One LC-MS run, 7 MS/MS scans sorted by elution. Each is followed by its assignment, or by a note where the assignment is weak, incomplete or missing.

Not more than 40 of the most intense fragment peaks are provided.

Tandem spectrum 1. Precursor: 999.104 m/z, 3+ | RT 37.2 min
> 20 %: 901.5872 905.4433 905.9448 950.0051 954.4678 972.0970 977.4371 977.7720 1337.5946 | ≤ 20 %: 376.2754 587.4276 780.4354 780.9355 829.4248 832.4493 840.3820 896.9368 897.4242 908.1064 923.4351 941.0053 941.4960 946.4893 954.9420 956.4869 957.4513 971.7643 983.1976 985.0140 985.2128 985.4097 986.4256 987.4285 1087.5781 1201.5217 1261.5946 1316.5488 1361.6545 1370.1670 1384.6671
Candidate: [TMT6plex]-QYTYGDEDDM[Oxidation]NNGYHNNNNNK[TMT6plex] picked at isotope +1
Estimated confidence: 75%
Close rivals: [TMT6plex]-QYTYGDEDDM[Oxidation]NN[Deamidated]GYHNNNNNK[TMT6plex] 10%
The extra dalton could be deamidation or an isotope peak.
Ion assignments (top candidate):
376.2754 y1
832.4493 y5
946.4893 y6
957.4513 b6
977.4371 parent-CH4SO(3+)
977.7720 parent-CH4SO(3+) iso1
1201.5217 b8
1316.5488 b9

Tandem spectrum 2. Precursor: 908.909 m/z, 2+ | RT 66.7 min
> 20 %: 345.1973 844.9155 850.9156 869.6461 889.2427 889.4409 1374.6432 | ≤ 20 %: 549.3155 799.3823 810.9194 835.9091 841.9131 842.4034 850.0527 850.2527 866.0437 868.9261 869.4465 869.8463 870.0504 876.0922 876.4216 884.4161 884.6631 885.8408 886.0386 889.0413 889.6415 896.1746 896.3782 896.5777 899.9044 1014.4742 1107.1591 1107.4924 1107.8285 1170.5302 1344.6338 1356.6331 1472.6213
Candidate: [TMT6plex]-DYYQSQSS[Phospho]FVQR
Estimated confidence: 55%
Close rivals: [TMT6plex]-DYYQSQS[Phospho]SFVQR 25%
The site of the modification is ambiguous.
Ion assignments (top candidate):
345.1973 b1
549.3155 y4
799.3823 b4
899.9044 parent-H2O(2+)
1014.4742 b6
1170.5302 b8-H3PO4
1374.6432 y11-H3PO4
1472.6213 y11

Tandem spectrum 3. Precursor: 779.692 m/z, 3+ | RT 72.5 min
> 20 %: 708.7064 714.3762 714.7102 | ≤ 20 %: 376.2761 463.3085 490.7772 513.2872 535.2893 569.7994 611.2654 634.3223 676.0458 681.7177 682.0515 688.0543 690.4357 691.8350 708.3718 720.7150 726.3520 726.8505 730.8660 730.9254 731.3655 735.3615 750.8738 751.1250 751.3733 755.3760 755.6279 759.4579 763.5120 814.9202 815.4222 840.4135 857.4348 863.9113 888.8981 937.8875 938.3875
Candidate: [TMT6plex]-VS[Phospho]DTK[TMT6plex]S[Phospho]EDS[Phospho]NISK[TMT6plex]
Estimated confidence: 80%
Close rivals: none found
Ion assignments:
376.2761 y1
463.3085 y2
513.2872 b3-H3PO4
535.2893 b5(2+)
569.7994 b6-H3PO4(2+)
611.2654 b3
634.3223 b7-H3PO4(2+)
690.4357 y4
691.8350 b8-H3PO4(2+)
759.4579 y5-H3PO4
814.9202 y10-H3PO4(2+)
815.4222 y10-H3PO4(2+) iso1
840.4135 y5-NH3
857.4348 y5
863.9113 y10(2+)
888.8981 b11-H3PO4(2+)
937.8875 b11(2+)
938.3875 b11(2+) iso1

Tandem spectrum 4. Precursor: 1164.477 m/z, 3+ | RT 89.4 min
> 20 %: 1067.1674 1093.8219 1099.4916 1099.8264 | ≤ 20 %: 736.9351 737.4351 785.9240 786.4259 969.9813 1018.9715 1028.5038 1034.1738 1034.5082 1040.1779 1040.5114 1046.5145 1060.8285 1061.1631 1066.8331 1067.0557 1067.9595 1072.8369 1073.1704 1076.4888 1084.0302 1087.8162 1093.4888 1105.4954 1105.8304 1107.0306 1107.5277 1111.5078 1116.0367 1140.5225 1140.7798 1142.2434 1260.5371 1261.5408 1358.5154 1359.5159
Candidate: [TMT6plex]-YNENYYS[Phospho]DS[Phospho]S[Phospho]NDK[TMT6plex]YSTRYS[Phospho]K[TMT6plex]
Estimated confidence: 25%
Close rivals: [TMT6plex]-YNENYYS[Phospho]DS[Phospho]S[Phospho]NDK[TMT6plex]YS[Phospho]TRYSK[TMT6plex] 20%; [TMT6plex]-YNENYYS[Phospho]DS[Phospho]S[Phospho]NDK[TMT6plex]YST[Phospho]RYSK[TMT6plex] 15%
The site of the modification is ambiguous.
Ion assignments (top candidate):
736.9351 y8-H3PO4(2+)
737.4351 y8-H3PO4(2+) iso1
785.9240 y8(2+)
786.4259 y8(2+) iso1
1076.4888 b6
1260.5371 b8-H3PO4
1261.5408 b8-H3PO4 iso1
1358.5154 b8
1359.5159 b8 iso1

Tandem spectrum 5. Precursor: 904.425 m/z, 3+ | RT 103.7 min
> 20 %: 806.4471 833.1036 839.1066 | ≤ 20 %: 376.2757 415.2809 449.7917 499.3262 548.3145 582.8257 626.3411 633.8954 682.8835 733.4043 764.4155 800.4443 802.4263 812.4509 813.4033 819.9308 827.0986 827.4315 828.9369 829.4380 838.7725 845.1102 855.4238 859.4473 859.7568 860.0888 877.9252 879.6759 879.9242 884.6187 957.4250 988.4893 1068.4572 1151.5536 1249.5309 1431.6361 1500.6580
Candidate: [TMT6plex]-EK[TMT6plex]LS[Phospho]VS[Phospho]SIYEGS[Phospho]NNEK[TMT6plex]
Estimated confidence: 85%
Close rivals: [TMT6plex]-EK[TMT6plex]LS[Phospho]VSS[Phospho]IYEGS[Phospho]NNEK[TMT6plex] 15%
The site of the modification is ambiguous.
Ion assignments (top candidate):
376.2757 y1
415.2809 b3(2+)
449.7917 b4-H3PO4(2+)
499.3262 b5-H3PO4(2+)
548.3145 b5(2+)
582.8257 b6-H3PO4(2+)
626.3411 b7-H3PO4(2+)
682.8835 b8-H3PO4(2+)
733.4043 y4
764.4155 b9-H3PO4(2+)
802.4263 y5-H3PO4
813.4033 b9(2+)
828.9369 b10-H3PO4(2+)
829.4380 b10-H3PO4(2+) iso1
859.4473 y6-H3PO4
877.9252 b10(2+)
957.4250 y6
988.4893 y7-H3PO4
1068.4572 y7-H2O
1151.5536 y8-H3PO4
1249.5309 y8
1431.6361 y10-H2O

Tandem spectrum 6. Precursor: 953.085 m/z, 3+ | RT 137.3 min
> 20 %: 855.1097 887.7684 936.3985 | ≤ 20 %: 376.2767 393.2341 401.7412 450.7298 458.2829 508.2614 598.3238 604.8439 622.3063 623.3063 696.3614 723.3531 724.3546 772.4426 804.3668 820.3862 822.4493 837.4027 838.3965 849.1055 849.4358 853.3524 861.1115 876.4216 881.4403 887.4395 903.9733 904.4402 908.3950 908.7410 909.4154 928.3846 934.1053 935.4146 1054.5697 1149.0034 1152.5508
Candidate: [TMT6plex]-DITNVS[Phospho]NVS[Phospho]NMS[Phospho]ILS[Phospho]NRSK[TMT6plex]
Estimated confidence: 55%
Close rivals: [TMT6plex]-DITNVS[Phospho]NVS[Phospho]NMS[Phospho]ILSNRS[Phospho]K[TMT6plex] 30%
The site of the modification is ambiguous.
Ion assignments (top candidate):
376.2767 y1
401.7412 y5-H3PO4(2+)
450.7298 y5(2+)
458.2829 b2
598.3238 y8-H3PO4(2+)
772.4426 b5
804.3668 y11-H3PO4(2+)
853.3524 y11(2+)
1054.5697 b8-H3PO4
1152.5508 b8

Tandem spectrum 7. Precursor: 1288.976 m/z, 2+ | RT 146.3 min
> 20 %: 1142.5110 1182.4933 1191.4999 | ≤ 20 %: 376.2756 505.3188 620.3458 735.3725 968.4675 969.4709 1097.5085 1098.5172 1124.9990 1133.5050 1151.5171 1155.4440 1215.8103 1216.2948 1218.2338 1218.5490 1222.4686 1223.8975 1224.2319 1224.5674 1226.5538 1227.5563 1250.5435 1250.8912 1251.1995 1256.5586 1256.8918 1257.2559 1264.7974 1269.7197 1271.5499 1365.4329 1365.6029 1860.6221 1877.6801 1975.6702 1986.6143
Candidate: [TMT6plex]-NTFFNDEES[Phospho]S[Phospho]S[Phospho]DDDEK[TMT6plex]
Estimated confidence: 90%
Close rivals: none found
Ion assignments:
376.2756 y1
505.3188 y2
620.3458 y3
735.3725 y4
968.4675 b6
1097.5085 b7
1098.5172 b7 iso1
1226.5538 b8
1227.5563 b8 iso1

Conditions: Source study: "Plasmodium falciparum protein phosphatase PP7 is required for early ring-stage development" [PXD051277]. Taxon: Plasmodium falciparum 3D7. Peptides were generated by digestion with trypsin. For these measurements the instrument was Orbitrap Eclipse and fragmentation was done by CID.